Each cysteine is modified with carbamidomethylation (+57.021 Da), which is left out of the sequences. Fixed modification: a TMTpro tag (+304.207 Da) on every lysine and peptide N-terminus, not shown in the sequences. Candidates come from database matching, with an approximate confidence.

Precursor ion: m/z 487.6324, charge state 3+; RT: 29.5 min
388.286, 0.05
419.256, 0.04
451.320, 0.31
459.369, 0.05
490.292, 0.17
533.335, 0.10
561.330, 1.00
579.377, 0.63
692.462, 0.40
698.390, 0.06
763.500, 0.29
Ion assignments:
m/z 451.320: y1 +K
m/z 579.377: y2 +Q
m/z 692.462: y3 +I
m/z 763.500: y4 +A
m/z 419.256: b1 +N
m/z 490.292: b2 +A
m/z 561.330: b3 +A
m/z 698.390: b4 +H
m/z 533.335: a3
Interpretation: NAAHAIQK [very high, 99%]
Modified residues: only the fixed ones
Formula: C52[13C]14H111N15[15N]4O17
Precursor error: -0.2 ppm
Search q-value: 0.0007
Order not shown by the fragments: none

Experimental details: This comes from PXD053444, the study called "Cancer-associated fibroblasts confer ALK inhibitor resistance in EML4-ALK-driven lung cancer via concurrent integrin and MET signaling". The sample was sourced from Homo sapiens. For digestion, trypsin was used. Instrument: Q Exactive.